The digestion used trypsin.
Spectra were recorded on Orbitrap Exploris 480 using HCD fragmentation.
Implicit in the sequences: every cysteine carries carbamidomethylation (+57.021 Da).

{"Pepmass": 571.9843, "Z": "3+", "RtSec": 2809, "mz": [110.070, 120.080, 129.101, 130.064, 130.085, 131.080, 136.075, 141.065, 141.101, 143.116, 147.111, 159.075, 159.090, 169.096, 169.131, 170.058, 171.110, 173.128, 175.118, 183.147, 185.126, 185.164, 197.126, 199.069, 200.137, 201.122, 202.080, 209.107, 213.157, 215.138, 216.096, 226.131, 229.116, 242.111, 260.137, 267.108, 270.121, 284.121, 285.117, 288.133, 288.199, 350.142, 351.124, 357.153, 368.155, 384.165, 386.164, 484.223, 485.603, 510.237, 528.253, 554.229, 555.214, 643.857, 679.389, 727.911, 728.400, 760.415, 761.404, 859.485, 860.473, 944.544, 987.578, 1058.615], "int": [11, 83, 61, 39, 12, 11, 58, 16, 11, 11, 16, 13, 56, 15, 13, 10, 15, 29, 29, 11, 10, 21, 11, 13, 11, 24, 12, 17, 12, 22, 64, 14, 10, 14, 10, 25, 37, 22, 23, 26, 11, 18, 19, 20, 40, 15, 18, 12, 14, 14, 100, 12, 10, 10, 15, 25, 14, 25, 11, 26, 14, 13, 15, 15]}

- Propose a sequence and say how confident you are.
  {"GTTPADIAKVEETLLR": "confident, 99%"}

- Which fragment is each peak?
  131.080 a2; 141.065 b2-H2O; 159.075 b2; 175.118 y1; 242.111 b3-H2O; 288.199 y2; 643.857 y11++; 679.389 y12++; 727.911 y13++; 760.415 y6; 761.404 b15-H2O++; 859.485 y7; 987.578 y8; 1058.615 y9

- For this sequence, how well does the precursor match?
  Calculated m/z 571.9842 implies an error of +0.1 ppm.

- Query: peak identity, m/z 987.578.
  Ion y8 is the peak at m/z 987.578: the last 8 residues (KVEETLLR), charge 1+.